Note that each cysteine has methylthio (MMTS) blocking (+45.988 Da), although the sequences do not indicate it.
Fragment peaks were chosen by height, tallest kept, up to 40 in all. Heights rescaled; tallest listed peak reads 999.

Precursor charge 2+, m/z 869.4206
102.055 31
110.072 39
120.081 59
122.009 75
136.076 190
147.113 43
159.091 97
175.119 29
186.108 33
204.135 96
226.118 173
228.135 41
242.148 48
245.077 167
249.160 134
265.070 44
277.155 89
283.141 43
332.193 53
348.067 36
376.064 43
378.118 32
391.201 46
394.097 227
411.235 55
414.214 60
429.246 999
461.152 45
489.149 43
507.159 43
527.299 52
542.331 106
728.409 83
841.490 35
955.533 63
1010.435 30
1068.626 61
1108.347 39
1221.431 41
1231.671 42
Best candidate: EDCLYLNIWIPQGK 0.99
Modifications: only the fixed ones | Molecular formula: C79H120N18O22S2 | Share of listed intensity explained: 79% | Taxon: Gallus gallus | Order not shown by the fragments: E1-D2, C3-L4
Labelled peaks: 429.246: y4, 136.076: imm(Y), 226.118: internal-PQ, 245.077: b2, 249.160: internal-LY-CO, 542.331: y5, 159.091: imm(W), 204.135: y2, 277.155: internal-LY, 728.409: y6, 955.533: y8, 1068.626: y9, 414.214: internal-NIW, 411.235: y4-H2O, 332.193: y3, 527.299: internal-LNIW, 391.201: internal-YLN, 283.141: internal-PQG, 376.064: b3-H2O, 507.159: b4, 489.149: b4-H2O, 147.113: y1, 228.135: internal-LN, 841.490: y7, 378.118: internal-DCL, 102.055: a1, 1010.435: b8

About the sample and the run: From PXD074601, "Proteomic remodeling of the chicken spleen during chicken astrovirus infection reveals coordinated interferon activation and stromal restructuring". Sample source (organism): Gallus gallus. Proteins were subjected to digestion with trypsin. Instrument used: Q Exactive.